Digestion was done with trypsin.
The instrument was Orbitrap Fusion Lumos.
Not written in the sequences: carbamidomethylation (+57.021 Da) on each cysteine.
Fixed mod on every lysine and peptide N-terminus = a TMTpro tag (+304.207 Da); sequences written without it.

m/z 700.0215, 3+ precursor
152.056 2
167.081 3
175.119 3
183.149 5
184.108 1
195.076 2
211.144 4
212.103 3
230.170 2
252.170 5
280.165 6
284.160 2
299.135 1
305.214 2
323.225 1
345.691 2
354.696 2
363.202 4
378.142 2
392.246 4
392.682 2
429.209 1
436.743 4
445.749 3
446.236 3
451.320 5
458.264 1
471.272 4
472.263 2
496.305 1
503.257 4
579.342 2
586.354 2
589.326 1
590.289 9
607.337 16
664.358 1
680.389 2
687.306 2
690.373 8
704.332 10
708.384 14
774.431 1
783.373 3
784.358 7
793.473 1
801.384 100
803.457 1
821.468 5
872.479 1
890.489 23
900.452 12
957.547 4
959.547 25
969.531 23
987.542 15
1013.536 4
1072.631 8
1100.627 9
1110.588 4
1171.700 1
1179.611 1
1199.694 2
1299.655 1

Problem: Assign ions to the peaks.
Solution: 175.119 -> y1, 183.149 -> int(PL-CO), 184.108 -> int(PN-CO), 211.144 -> int(PL), 212.103 -> int(PN), 299.135 -> int(PNS), 305.214 -> cleaved tag, 378.142 -> int(LS[Phospho]P), 392.246 -> b1, 392.682 -> y8-NH3^2, 429.209 -> y4-NH3, 446.236 -> y4, 503.257 -> y5, 579.342 -> a3, 589.326 -> b3-H2O, 590.289 -> y6, 607.337 -> b3, 680.389 -> a4, 687.306 -> y7-NH3, 690.373 -> b4-H2O, 704.332 -> y7, 708.384 -> b4, 783.373 -> y8-H2O, 784.358 -> y8-NH3, 793.473 -> a5, 801.384 -> y8, 803.457 -> b5-H2O, 821.468 -> b5, 890.489 -> b6-H3PO4, 900.452 -> y9, 987.542 -> b7-H3PO4, 1013.536 -> y10, 1100.627 -> b8-H3PO4, 1110.588 -> y11, 1179.611 -> y12-H3PO4, 1199.694 -> b9-H3PO4

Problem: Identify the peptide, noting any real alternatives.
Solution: SSQTLS[Phospho]PLVPNSGPSSR
ID confidence: firm, 99%